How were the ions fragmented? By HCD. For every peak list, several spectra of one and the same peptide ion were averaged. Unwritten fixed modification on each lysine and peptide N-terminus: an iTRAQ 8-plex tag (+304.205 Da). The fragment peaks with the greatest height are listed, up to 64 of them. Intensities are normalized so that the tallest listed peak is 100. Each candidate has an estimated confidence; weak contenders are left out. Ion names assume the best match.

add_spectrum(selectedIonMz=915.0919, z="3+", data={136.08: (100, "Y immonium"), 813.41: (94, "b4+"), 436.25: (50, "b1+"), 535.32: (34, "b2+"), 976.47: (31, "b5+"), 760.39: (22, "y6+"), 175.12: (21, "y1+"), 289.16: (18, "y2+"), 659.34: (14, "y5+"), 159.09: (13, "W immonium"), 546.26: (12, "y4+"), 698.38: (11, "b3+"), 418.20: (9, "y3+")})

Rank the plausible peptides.
MVYDYYASGAEDQWTLQENR - 99%

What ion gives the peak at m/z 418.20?
The peak at m/z 418.20 is y3+: the last 3 residues (ENR), charge 1+.

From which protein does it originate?
Glycolate oxidase 1 (GLO1, Q9LRR9), residues 20 to 39; the same sequence is also encoded elsewhere (other genes: 2).

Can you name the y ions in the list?
y1, y2, y3, y4, y5 and y6.

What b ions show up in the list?
b1, b2, b3, b4 and b5.